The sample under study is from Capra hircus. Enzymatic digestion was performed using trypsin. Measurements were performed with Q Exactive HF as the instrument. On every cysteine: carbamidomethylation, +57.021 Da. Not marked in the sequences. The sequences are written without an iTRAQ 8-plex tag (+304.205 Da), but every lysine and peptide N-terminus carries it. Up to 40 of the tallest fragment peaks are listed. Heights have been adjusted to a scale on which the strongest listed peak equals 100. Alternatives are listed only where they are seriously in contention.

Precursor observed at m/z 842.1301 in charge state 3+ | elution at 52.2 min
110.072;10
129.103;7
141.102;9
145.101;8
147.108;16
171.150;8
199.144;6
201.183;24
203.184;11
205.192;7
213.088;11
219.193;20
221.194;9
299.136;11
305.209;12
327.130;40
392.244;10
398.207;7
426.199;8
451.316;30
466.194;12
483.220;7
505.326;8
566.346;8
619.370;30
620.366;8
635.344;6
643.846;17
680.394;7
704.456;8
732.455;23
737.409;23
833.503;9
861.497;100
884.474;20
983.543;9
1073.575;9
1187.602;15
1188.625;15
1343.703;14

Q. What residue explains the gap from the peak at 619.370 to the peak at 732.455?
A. A residue mass of 113.084, that of leucine or isoleucine (L/I), matches the observed gap of 113.085.

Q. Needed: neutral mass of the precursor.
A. Multiplying (m/z − 1.00728) by 3 gives a neutral mass of 2523.368 Da.

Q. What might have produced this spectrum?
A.
- SLNLEPDNVGVVVFGNDK	0.99

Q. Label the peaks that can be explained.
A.
- y1+, 451.316
- y2+, 566.346
- y3+, 680.394
- y4+, 737.409
- y5+, 884.474
- y6+, 983.543
- b1+, 392.244
- b2+, 505.326
- b3+, 619.370
- b4+, 732.455
- b5+, 861.497
- b7+, 1073.575
- b10+, 1343.703
- a4+, 704.456
- a5+, 833.503
- internal-VV-CO, 171.150
- internal-VV, 199.144
- internal-PD, 213.088
- internal-PDN, 327.130
- internal-PDNV, 426.199
- internal-PDNVG, 483.220
- tag ion, 305.209

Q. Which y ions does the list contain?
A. y1, y2, y3, y4, y5 and y6.

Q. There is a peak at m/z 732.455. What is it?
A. m/z 732.455: b4+, the first 4 residues (SLNL), charge 1+.

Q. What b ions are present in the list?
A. b1, b2, b3, b4, b5, b7 and b10.

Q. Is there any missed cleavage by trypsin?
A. Zero missed sites.